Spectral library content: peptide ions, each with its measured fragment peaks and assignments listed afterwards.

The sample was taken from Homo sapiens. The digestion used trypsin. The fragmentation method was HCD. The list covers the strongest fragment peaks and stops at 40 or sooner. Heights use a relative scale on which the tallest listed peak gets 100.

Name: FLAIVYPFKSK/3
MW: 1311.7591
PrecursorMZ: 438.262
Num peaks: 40
120.081 66 immonium F
129.103 11 y1-H2O
136.076 28 immonium Y
148.026 16
157.134 27 int LA-CO
159.092 3
185.129 22 int LA
185.165 4 int IV-CO
209.116 16
213.160 2 int IV
217.135 3 int PF-CO
233.166 37 a2
234.146 3 y2
235.146 4
245.130 2 int PF
251.152 3
253.142 100
261.161 9 b2
263.143 2
284.197 8 int AIV
295.182 2
303.685 4 y5(2+)
332.197 8 b3
361.198 2
362.240 8 y3
373.225 9 int PFK
398.005 8
431.267 3
445.285 2 b4
453.197 2
460.256 3 int PFKS
509.310 4 y4
536.285 2 int YPFK
599.332 2
606.362 52 y5
732.727 2
751.425 2
769.425 27 y6
868.493 23 y7
981.580 3 y8
Probability: 0.99

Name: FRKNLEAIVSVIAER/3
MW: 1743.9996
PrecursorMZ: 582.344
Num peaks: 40
120.082 7 immonium F
157.135 7 int AI-CO
159.114 5
175.120 21 y1
185.130 4 int AI
185.166 5
201.088 4 int EA
287.151 4 b2-NH3
304.176 4 b2
316.207 4
358.174 7 y3-NH3
375.201 15 y3
407.739 4
416.246 5
428.758 7
430.246 9 b7(2+)
457.270 5
464.279 7
471.260 5 y4-NH3
472.790 22
479.780 6
486.788 7 b8(2+)
488.286 39 y4
522.325 4
546.318 4 b4
587.355 24 y5
631.409 5 a5
657.354 5 y6-NH3
659.404 7 b5
674.387 100 y6
773.456 56 y7
788.446 14 b6
831.489 6 a7
859.484 16 b7
886.541 9 y8
887.532 6
944.573 8 a8
957.578 8 y9
958.563 10
972.568 9 b8
Probability: 0.99

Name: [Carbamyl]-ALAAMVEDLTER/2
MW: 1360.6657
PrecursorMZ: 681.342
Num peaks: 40
103.022 2
104.054 3 immonium M
115.051 6 b1
115.087 1 int AA-CO
118.999 2
120.081 2
134.994 7
143.082 2 int AA
157.134 4 int LA-CO
166.966 1
175.120 11 y1
176.021 2
178.054 4
185.129 7 int LA
200.140 6 a2
203.085 2 int AM
203.122 2
210.026 6
228.135 85 b2
256.166 6 int LAA
274.123 2 int AAM
299.172 100 b3
304.162 5 y2
370.209 73 b4
373.191 2 int AAMV
405.210 14 y3
501.251 16 b5
518.295 17 y4
600.319 3 b6
633.323 18 y5
722.257 2
744.355 4 y6-H2O
762.366 52 y6
861.434 57 y7
974.463 2 y8-H2O
992.475 58 y8
1045.501 3 y9-H2O
1063.512 46 y9
1134.550 20 y10
1247.633 1 y11
Probability: 0.99

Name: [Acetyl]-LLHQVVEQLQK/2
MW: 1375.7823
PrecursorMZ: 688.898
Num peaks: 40
110.072 68 immonium H
120.081 13
129.103 37 y1-H2O
130.087 9 y1-NH3
147.113 15 y1
187.145 29
251.149 11 int LH
257.164 22 y2-H2O
258.145 29 y2-NH3
266.126 24 int HQ
275.171 10 y2
331.197 11
378.250 10 a3
388.254 8 y3
406.246 53 b3
423.272 11
516.314 15 y4
534.305 40 b4
554.810 100 y9(2+)
610.345 9
610.844 10
611.856 31
633.374 47 b5
645.358 29 y5
680.889 13
723.414 9
732.442 34 b6
744.427 40 y6
782.428 10
828.913 11
829.930 10
843.494 65 y7
861.487 16 b7
954.547 15
971.554 46 y8
989.547 16 b8
1103.642 9
1108.621 15 y9
1131.896 9
1353.894 9
Probability: 0.99